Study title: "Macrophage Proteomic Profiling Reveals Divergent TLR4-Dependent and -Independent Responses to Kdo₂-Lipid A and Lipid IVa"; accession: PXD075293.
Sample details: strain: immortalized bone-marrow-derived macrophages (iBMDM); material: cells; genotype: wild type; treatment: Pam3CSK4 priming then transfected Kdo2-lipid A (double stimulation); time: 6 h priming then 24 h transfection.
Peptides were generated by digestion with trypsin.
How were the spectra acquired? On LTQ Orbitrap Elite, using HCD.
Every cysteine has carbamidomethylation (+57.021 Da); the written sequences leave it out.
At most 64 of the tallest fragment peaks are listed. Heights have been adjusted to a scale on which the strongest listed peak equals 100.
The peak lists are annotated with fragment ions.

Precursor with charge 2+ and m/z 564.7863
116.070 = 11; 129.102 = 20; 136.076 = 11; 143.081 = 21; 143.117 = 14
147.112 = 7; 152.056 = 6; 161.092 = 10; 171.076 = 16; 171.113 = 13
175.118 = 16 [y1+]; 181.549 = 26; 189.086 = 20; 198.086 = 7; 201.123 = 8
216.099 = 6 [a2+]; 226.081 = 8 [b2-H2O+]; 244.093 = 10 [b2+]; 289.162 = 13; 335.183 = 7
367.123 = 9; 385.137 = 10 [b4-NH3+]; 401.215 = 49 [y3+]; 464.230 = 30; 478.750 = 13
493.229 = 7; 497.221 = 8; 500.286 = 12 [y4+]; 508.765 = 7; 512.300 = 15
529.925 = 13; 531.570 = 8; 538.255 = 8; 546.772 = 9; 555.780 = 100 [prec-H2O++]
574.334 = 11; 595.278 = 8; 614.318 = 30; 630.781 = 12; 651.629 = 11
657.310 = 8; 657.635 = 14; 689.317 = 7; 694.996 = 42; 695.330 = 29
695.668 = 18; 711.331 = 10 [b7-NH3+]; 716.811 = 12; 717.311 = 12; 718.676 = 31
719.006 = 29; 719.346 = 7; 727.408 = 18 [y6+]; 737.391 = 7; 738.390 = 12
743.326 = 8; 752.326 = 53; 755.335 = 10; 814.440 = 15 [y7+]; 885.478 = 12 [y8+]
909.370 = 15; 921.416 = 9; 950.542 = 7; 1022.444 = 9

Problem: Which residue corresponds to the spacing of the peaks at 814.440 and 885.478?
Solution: gap=71.038; residue=alanine (A); residue mass=71.037

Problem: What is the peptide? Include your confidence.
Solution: QDASLNVPER
Chance of being right: 99%